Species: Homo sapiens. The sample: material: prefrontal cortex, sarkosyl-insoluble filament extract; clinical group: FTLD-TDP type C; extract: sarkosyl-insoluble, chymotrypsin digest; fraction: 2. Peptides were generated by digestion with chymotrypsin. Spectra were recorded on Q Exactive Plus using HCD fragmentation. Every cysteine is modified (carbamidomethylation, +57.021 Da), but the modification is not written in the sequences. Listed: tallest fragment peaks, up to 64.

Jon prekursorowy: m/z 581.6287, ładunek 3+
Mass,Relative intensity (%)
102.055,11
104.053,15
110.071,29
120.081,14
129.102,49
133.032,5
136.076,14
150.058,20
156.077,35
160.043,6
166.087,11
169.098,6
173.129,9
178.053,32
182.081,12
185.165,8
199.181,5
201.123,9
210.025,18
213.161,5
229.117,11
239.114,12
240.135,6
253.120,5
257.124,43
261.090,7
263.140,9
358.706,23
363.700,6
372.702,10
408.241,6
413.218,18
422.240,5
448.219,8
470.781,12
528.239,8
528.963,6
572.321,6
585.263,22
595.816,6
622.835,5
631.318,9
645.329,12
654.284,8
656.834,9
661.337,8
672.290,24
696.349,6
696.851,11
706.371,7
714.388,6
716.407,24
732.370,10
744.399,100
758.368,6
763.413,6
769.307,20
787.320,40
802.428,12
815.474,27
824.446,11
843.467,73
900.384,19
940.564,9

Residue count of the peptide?
It has 18 residues.

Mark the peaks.
156.077 [y1] | 257.124 [y2] | 413.218 [y4] | 528.239 [y5] | 585.263 [y6] | 672.290 [y7] | 787.320 [y8] | 631.318 [b7] | 744.399 [b8] | 372.702 [b8²⁺] | 843.467 [b9] | 422.240 [b9²⁺] | 239.114 [y2-H2O] | 654.284 [y7-H2O] | 769.307 [y8-H2O] | 363.700 [b8-H2O²⁺] | 656.834 [b14-H2O²⁺] | 716.407 [a8] | 815.474 [a9] | 173.129 [int(VT-CO)] | 185.165 [int(IV-CO)] | 201.123 [int(VT)] | 213.161 [int(IV)] | 229.117 [int(LD)] | 110.071 [imm. H]

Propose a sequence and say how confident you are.
1. ASGRTTGIVLDSGDGVTH [0.85]

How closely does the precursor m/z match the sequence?
Referenced to the computed m/z of 581.6271, the error is +2.7 ppm.